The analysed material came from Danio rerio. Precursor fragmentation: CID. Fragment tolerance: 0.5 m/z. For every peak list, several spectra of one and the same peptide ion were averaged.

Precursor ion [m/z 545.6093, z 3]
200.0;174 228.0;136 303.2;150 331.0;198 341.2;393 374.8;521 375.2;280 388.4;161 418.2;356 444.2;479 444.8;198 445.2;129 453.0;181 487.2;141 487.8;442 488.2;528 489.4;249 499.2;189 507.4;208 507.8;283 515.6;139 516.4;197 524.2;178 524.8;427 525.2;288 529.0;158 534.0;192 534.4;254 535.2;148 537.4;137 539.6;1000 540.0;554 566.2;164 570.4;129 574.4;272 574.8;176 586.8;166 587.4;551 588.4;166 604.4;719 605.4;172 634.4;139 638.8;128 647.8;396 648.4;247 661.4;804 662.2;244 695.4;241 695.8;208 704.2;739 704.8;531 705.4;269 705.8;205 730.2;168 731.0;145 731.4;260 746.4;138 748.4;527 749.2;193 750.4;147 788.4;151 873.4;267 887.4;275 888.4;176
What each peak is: 228.0 [b(2) or y(2)-H2O], 303.2 [y(3)], 341.2 [b(3)], 374.8 [y(8)(2+)], 418.2 [y(4)], 444.2 [b(9)(2+)], 453.0 [y(10)(2+)], 487.8 [b(10)(2+)], 524.8 [y(12)(2+)], 539.6 [precursor-H2O(3+)], 574.4 [y(13)(2+)], 587.4 [b(5)], 588.4 [b(5) isotope], 604.4 [y(6)], 605.4 [y(6) isotope], 647.8 [y(14)(2+)], 661.4 [y(7)], 695.4 [b(15)(2+) or y(15)-H2O(2+)], 704.2 [y(15)(2+)], 731.4 [b(7)], 748.4 [y(8)], 788.4 [b(8)], 887.4 [b(9)], 888.4 [b(9) isotope]
Likeliest peptide: NLLFVGSGVSGGEDGAR
ID confidence: confident
Modified residues: none
Monoisotopic mass: 1633.8060 Da
Explained intensity: 52%
Order not shown by the fragments: N1-L2, G6-S7, G12-E13, G15-R17